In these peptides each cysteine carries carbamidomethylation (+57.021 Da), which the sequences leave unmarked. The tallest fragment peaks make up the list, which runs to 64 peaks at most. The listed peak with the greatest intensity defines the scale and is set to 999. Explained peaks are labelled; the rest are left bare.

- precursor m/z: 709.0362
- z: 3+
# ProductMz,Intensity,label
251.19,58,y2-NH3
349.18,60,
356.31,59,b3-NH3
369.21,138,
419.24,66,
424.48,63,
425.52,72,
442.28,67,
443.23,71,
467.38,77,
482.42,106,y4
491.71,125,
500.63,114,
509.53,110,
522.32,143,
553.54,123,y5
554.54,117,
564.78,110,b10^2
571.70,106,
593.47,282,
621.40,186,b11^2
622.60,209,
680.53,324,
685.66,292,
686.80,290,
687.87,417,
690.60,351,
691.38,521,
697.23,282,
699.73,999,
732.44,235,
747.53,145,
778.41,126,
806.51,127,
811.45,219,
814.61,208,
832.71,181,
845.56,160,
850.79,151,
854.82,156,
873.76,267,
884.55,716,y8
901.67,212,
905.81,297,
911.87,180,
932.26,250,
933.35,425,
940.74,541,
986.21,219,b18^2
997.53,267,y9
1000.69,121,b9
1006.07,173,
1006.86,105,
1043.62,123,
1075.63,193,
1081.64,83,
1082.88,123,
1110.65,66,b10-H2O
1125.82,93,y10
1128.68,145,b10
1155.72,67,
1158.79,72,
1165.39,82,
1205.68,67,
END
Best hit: QIMEDNGLVQISDEATLLK(+8.01), probability 90%
Mods: a heavy SILAC label on K19 | Precursor error: +0.2 ppm | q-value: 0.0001 | Source protein: Aspartyl/glutamyl-tRNA(Asn/Gln) amidotransferase subunit B (gatB, A6QIC7) | Residues: 402-420 | Organism: Staphylococcus aureus | Measured neutral mass: 2124.087 Da | Residues the ladder does not order: Q1-V9, S12-E14, T16-L18

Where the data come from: The specimen is from Staphylococcus aureus subsp. aureus str. Newman. Sample details: strain: Newman; material: cells; medium: chemically defined medium without methionine; treatment: methionine addition after methionine deprivation; dose: 10 mM methionine. Proteolysis was carried out with trypsin. The fragment scans are low resolution (about ±0.5 m/z).